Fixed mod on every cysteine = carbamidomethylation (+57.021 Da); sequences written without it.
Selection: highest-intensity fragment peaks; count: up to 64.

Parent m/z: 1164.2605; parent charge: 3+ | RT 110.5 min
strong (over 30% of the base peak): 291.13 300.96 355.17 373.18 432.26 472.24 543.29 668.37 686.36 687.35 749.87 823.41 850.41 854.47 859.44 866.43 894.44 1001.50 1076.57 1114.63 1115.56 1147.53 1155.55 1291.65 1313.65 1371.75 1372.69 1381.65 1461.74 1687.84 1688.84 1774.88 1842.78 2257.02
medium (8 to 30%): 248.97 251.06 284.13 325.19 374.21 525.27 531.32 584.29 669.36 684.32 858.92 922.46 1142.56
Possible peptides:
1. EATAVAWHPVHEGLFASGGSDGSLLFWHVGVEK (90%)
Mods: none
Error: +14.1 ppm
Explained intensity: 41%
Observed mass: 3489.760 Da
Order not fixed by the main ion series: E1-A4, W7-H8, P9-L14, G18-D21, G22-L25, V29-K33
Peak assignments:
373.18 → b4
472.24 → b5
525.27 → b6-H2O
531.32 → y5
543.29 → b6
668.37 → y6
684.32 → b13-H2O^2+
749.87 → b14^2+
823.41 → b15^2+
854.47 → y7
858.92 → b16^2+
866.43 → b8
1001.50 → y8
1371.75 → y12
1372.69 → y26-H2O^2+
1687.84 → y16
1688.84 → y16 isotope
1774.88 → y17

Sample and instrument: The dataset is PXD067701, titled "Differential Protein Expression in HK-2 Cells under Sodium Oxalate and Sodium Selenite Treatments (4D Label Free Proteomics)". The sample analysed here came from Homo sapiens. The sample: strain: HK-2; material: cells; treatment: sodium oxalate. Proteolysis: trypsin. Spectra were recorded on Q Exactive using HCD fragmentation.